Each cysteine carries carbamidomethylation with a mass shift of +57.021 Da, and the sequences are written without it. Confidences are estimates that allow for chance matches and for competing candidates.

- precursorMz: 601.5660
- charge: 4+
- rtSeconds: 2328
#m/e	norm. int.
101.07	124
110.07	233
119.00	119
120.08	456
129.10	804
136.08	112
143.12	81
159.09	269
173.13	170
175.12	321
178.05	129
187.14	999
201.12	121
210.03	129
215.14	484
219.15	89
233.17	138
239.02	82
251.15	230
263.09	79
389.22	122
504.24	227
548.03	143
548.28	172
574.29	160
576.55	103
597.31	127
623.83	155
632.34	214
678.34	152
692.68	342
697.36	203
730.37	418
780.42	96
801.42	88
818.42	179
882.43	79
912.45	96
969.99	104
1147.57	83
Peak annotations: 175.12: y1 +R, 389.22: y3 +VD, 504.24: y4 +D, 632.34: y5 +K, 818.42: y6 +W, 1147.57: y9 +SEL, 574.29: y9^2, 623.83: y10^2 +V, 697.36: y11^2 +F, 969.99: y16^2, 692.68: y17^3 +H, 730.37: y18^3 +L, 548.03: y18^4, 215.14: b2 +TL, 882.43: b8, 187.14: a2, 597.31: precursor-NH3^4, 251.15: int LH, 101.07: imm. Q, 110.07: imm. H, 120.08: imm. F, 159.09: imm. W, 548.28: y18^4 isotope
Candidates, best first:
#1 TLLHQSSDKFVSELWKDVDR 99%
Modified residues: none
Formula: C107H167N29O34
Monoisotopic mass: 2402.2230 Da
Error: +4.9 ppm
Share of listed intensity explained: 69%
Bond coverage: 12 of 19
Taxon: Homo sapiens
Neutral mass: 2402.235 Da

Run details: The biological material was derived from Homo sapiens. The sample: strain: HUVEC; material: endothelial cell lysate immunoprecipitate; treatment: VEGF; time: 60 min; method: nanoLC-MS/MS Q Exactive, label-free DDA. Fragmentation was carried out by HCD.